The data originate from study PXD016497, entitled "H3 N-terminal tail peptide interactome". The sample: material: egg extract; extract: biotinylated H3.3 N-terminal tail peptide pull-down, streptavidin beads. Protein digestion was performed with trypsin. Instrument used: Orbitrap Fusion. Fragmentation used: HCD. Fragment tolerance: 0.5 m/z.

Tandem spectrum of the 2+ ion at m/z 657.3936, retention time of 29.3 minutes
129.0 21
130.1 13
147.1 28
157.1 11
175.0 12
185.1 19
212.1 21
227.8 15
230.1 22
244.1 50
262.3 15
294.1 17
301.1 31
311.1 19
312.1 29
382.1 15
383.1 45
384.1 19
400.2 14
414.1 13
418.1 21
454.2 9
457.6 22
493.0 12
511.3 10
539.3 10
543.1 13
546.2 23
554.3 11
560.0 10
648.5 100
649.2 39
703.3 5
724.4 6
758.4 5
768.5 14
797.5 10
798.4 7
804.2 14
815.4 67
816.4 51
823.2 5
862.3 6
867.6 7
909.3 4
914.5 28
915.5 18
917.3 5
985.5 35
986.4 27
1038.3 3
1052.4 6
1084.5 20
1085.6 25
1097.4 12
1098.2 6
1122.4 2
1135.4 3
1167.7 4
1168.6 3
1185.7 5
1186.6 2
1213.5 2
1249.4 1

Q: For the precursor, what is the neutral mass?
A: From (m/z − 1.00728) × 2 we get 1312.773 Da.

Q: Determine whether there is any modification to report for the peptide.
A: None.

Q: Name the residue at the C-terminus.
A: Lysine (K).

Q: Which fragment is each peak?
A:
y1	147.1
y4	418.1
y5	546.2
y7	758.4
y8	815.4
y9	914.5
y10	985.5
y11	1084.5
y12	1185.7
b2	230.1
b4	400.2
b8	768.5
b11	1052.4
y1-H2O	129.0
y2-H2O	244.1
b2-H2O	212.1
b3-H2O	311.1
b3-NH3	312.1
b4-H2O	382.1
b4-NH3	383.1
b6-NH3	539.3
a3	301.1
prec-H2O^2+	648.5
prec-NH3^2+	649.2
y9 isotope	915.5
y10 isotope	986.4
y12 isotope	1186.6

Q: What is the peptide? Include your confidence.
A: QTVAVGVIKGVDK, confident, 99%

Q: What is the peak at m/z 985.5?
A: The ion y10 gives the peak at m/z 985.5; it corresponds to the last 10 residues (AVGVIKGVDK), charge 1+.

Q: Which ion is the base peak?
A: Peak m/z 648.5 -> prec-H2O^2+: the whole peptide after loss of water.